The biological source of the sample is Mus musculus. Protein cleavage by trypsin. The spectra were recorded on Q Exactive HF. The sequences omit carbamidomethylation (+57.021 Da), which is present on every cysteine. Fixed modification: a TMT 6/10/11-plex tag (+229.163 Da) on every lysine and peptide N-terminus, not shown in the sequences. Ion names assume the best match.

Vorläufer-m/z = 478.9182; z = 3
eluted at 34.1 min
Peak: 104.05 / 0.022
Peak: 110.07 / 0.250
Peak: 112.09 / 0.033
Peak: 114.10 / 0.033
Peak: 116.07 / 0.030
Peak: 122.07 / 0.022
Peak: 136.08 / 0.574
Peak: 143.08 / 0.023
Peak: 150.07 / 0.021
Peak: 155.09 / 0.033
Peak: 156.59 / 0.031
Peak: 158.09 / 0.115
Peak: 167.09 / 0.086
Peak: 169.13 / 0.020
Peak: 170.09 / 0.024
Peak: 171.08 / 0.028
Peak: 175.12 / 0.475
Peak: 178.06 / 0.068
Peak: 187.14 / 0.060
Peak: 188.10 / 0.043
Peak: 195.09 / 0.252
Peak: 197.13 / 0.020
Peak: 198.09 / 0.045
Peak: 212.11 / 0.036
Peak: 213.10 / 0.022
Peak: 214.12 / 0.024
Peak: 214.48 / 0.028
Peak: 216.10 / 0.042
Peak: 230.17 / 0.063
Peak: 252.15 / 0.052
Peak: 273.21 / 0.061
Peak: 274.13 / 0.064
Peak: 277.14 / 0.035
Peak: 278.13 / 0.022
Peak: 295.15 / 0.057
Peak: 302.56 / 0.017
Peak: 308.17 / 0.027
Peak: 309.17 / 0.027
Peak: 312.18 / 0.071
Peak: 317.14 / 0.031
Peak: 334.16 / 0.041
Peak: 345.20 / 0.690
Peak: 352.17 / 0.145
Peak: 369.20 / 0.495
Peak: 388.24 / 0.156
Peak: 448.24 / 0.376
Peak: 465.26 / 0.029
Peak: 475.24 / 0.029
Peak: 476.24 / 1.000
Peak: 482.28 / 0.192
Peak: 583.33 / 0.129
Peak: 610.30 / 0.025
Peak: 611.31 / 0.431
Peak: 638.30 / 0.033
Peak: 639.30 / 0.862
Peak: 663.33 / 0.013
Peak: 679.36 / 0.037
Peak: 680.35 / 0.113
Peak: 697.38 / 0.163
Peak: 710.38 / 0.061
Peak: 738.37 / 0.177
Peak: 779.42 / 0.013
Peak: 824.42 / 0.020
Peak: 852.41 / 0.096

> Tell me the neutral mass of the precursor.
By the relation M = (m/z − 1.00728) × 3, M is 1433.733 Da.

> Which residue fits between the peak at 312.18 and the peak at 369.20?
A difference of 57.02 is observed; it matches glycine (G), residue mass 57.02.

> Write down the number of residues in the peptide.
A total of 10 residues.

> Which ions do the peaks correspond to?
y1	175.12
y2	312.18
y2++	156.59
y3	369.20
y4	482.28
y5	583.33
y6	697.38
b1	345.20
b2	476.24
b3	639.30
b4	738.37
b5	852.41
y1-NH3	158.09
y2-NH3	295.15
y3-NH3	352.17
y4-NH3	465.26
y6-H2O	679.36
y6-NH3	680.35
y7-NH3	779.42
a2	448.24
a3	611.31
a4	710.38
a5	824.42
GH-CO internal	167.09
NT-CO internal	188.10
GH internal	195.09
NT-H2O internal	198.09
VN internal	214.12
NT internal	216.10
IGH internal	308.17
imm. M	104.05
imm. H	110.07
imm. R-NH3	112.09
imm. Y	136.08
cleaved tag	230.17

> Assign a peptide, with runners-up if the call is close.
* DMYVNTIGHR (firm)

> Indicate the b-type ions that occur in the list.
b1, b2, b3, b4 and b5.

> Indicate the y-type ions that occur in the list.
y1, y2, y3, y4, y5 and y6.